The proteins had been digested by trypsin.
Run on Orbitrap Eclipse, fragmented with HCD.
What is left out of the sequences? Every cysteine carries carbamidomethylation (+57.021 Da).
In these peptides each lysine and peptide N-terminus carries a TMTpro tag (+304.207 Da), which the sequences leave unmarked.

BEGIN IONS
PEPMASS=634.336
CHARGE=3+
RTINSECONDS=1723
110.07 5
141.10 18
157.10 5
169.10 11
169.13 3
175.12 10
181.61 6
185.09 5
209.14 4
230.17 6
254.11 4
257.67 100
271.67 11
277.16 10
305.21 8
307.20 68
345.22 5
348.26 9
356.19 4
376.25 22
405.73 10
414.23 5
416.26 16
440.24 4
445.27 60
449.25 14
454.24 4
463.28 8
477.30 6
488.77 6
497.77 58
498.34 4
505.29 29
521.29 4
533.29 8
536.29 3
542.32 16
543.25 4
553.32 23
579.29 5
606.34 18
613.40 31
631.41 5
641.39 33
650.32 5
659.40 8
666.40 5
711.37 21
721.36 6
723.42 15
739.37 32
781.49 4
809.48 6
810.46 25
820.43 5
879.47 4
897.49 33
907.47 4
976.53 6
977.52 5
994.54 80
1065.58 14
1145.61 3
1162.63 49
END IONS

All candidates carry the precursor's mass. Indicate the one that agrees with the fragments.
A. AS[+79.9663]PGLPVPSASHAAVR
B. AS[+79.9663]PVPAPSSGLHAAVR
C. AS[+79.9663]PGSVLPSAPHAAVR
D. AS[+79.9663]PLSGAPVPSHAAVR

Best fit: B
Matched ions (b and y): 10 for A, 20 for B, 7 for C and 7 for D.

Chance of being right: 0.99
Identified fragments:
175.12	y(1)
345.22	y(3)
416.26	y(4)
553.32	y(5)
277.16	y(5)^2+
666.40	y(6)
723.42	y(7)
810.46	y(8)
405.73	y(8)^2+
897.49	y(9)
449.25	y(9)^2+
994.54	y(10)
497.77	y(10)^2+
1065.58	y(11)
533.29	y(11)^2+
1162.63	y(12)
376.25	b(1)
543.25	b(2)
739.37	b(4)
907.47	b(6)
536.29	y(5)-NH3
879.47	y(9)-H2O
440.24	y(9)-H2O^2+
976.53	y(10)-H2O
977.52	y(10)-NH3
488.77	y(10)-H2O^2+
1145.61	y(12)-NH3
445.27	b(2)-H3PO4
542.32	b(3)-H3PO4
641.39	b(4)-H3PO4
721.36	b(4)-H2O
809.48	b(6)-H3PO4
348.26	a(1)
711.37	a(4)
141.10	internal PA-CO
157.10	internal PS-CO
169.10	internal PA
185.09	internal PS
579.29	internal PSSGLH
110.07	imm. H
305.21	whole tag